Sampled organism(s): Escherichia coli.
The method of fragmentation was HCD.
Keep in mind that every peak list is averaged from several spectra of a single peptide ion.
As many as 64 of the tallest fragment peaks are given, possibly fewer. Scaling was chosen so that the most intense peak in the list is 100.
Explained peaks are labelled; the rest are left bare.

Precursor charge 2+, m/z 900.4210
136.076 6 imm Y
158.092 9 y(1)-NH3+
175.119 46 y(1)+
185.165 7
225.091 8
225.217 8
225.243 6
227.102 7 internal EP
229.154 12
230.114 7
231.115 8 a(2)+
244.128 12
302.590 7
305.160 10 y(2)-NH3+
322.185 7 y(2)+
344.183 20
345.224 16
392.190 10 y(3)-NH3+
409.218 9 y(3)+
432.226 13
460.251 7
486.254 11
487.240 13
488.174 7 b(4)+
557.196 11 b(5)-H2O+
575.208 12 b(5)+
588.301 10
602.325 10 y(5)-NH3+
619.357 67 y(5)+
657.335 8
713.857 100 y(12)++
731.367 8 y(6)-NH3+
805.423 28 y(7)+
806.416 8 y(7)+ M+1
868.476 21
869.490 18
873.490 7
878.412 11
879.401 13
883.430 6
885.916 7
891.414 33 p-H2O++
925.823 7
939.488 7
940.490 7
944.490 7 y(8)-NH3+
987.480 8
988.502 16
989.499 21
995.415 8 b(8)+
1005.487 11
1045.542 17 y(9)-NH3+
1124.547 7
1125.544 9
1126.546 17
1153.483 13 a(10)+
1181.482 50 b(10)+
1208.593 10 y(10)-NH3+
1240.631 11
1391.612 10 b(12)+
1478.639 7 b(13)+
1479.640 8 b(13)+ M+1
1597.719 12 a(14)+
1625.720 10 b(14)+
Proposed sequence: E[Glu->pyro-Glu]FDNSYTRGEPLSFR
Estimated confidence: very high
Alternative assignments: nothing close
Chemical formula: C80H114N22O26 | Calculated monoisotopic mass: 1798.8275 Da | Bond coverage: 8 of 14 | Protein's organism: Escherichia coli | Residues the ladder does not order: E1-D3, Y6-R8, G9-E10, P11-L12